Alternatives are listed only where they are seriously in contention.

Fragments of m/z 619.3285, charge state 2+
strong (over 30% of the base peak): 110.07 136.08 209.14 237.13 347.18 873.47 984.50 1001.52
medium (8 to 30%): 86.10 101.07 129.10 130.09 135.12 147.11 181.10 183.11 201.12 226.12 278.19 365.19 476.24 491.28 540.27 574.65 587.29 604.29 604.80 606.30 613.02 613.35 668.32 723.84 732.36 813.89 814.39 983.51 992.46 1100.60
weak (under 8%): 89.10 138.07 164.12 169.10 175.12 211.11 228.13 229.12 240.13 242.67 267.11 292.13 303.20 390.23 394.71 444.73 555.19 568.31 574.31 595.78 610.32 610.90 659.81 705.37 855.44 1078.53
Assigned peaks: 101.07: Q immonium; 110.07: H immonium; 129.10: y1-H2O; 130.09: y1-NH3; 147.11: y1; 169.10: internal PA; 209.14: a2; 226.12: internal QP; 228.13: internal VQ; 237.13: b2; 303.20: y3; 347.18: b3-H2O; 365.19: b3; 390.23: y4; 491.28: y5; 606.30: y6; 610.32: parent-H2O++; 705.37: y7; 873.47: y9; 983.51: y10-H2O; 984.50: y10-NH3; 1001.52: y10; 1100.60: y11
Best match: HVQPAVDTSGVK
Confidence: high
Competing matches: -
Modified residues: none
Formula: C53H88N16O18
Calculated mass: 1236.6463 Da
Precursor error: -3.1 ppm
Bond coverage: 9 of 11
From protein: Filamin-C (FLNC, Q14315)
Protein's organism: Homo sapiens
Stretches of unproven order: P4-A5, G10-V11

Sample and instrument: Species of origin: Homo sapiens. Experimental condition: strain: HCA2-hTert; material: primary fibroblasts; genotype: ATG7 knockout; treatment: heavy SILAC labeling (13C6 Arg, 13C6 Lys); time: 2 days of labeling; medium: SILAC MEM with 15% dialyzed FBS; setting: confluent quiescent culture. The fragments were produced by HCD.